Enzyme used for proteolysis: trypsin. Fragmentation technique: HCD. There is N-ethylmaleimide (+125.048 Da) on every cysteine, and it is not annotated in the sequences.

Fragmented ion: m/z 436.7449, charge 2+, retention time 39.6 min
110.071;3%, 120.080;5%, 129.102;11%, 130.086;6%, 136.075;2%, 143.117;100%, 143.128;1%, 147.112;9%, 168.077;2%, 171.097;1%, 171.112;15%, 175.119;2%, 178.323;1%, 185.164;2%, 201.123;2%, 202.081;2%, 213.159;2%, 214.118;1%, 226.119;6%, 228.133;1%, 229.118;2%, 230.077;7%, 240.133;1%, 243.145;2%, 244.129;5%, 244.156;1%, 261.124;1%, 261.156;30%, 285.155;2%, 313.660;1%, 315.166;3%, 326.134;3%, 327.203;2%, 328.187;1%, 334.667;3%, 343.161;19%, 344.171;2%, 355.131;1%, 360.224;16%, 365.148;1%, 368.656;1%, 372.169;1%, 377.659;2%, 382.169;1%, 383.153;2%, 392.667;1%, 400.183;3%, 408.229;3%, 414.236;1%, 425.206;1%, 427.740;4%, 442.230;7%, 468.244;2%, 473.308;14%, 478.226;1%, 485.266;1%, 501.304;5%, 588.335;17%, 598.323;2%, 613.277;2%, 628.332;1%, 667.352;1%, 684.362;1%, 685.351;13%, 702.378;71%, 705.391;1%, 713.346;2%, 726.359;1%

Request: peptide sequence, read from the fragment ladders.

For the precursor at m/z 436.7449 in charge state 2+, the neutral mass is 871.475 Da.

y series, C-terminal residue first, counted from water plus a proton (19.018):
y1 147.112: +128.094 = K
y2 261.156: +114.044 = N
y3 360.224: +99.068 = V
y4 473.308: +113.084 = L/I
y5 588.335: +115.027 = D
y6 702.378: +114.043 = N
From the last y ion to the whole peptide (MH+): 170.10 = possibly A + V, or G + L/I

b-ion ladder, read starting at the N-terminus, from a single proton (1.007):
b2 171.112: +170.105 = possibly A + V, or G + L/I
b3 285.155: +114.043 = N
b4 400.183: +115.028 = D

Putting the steps together: <gap 170.105>NDLVNK. This is not a full sequence. Leu and Ile weigh the same, so both are written L.

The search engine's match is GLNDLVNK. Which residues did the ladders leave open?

170.105: GL, 170.106 by calculation
Peptide mass: 871.476 Da (calculated).

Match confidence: secure
Assignments: 129.102 (y1-18), 130.086 (y1-17), 143.117 (a2), 147.112 (y1), 171.112 (b2), 185.164 (int(LV-28)), 201.123 (int(DL-28)), 202.081 (int(ND-28)), 213.159 (int(LV)), 214.118 (int(VN)), 228.133 (int(LN)), 229.118 (int(DL)), 230.077 (int(ND)), 243.145 (y2-18), 244.129 (y2-17), 261.156 (y2), 285.155 (b3), 327.203 (int(LVN)), 328.187 (int(DLV)), 343.161 (int(LND)), 360.224 (y3), 382.169 (b4-18), 383.153 (b4-17), 400.183 (b4), 427.740 (precursor-18(2+)), 442.230 (int(NDLV)), 473.308 (y4), 588.335 (y5), 684.362 (y6-18), 685.351 (y6-17), 702.378 (y6)